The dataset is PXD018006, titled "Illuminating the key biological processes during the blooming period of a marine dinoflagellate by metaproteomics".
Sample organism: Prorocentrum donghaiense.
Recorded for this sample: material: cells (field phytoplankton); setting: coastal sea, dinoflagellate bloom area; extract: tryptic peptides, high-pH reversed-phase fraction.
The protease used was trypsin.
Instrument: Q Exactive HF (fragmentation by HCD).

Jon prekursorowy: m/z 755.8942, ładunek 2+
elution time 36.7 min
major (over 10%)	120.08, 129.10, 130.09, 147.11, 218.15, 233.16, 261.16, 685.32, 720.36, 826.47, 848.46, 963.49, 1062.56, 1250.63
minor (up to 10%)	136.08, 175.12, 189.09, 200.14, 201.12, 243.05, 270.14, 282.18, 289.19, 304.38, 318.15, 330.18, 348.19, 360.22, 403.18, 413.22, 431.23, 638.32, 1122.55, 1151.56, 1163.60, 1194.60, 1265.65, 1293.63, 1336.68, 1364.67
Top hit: LFSTVDPLAANAAAK and a sodium ion in place of a proton (+21.982 Da), position not fixed by the fragments - fairly high
From protein: Peridinin-chlorophyll a-binding protein (PCP, A0A2U8YM09)
Neutral mass: 1509.774 Da
Peak labels:
mz,ion
147.11,y(1)
218.15,y(2)
289.19,y(3)
360.22,y(4)
826.47,y(9)
963.49,y(10)
1062.56,y(11)
1163.60,y(12)
1250.63,y(13)
261.16,b(2)
348.19,b(3)
685.32,b(6)
1293.63,b(13)
1364.67,b(14)
129.10,y(1)-H2O
130.09,y(1)-NH3
200.14,y(2)-H2O
201.12,y(2)-NH3
330.18,b(3)-H2O
431.23,b(4)-H2O
233.16,a(2)
1265.65,a(13)
1336.68,a(14)
189.09,internal-ST
282.18,internal-PLA
120.08,imm F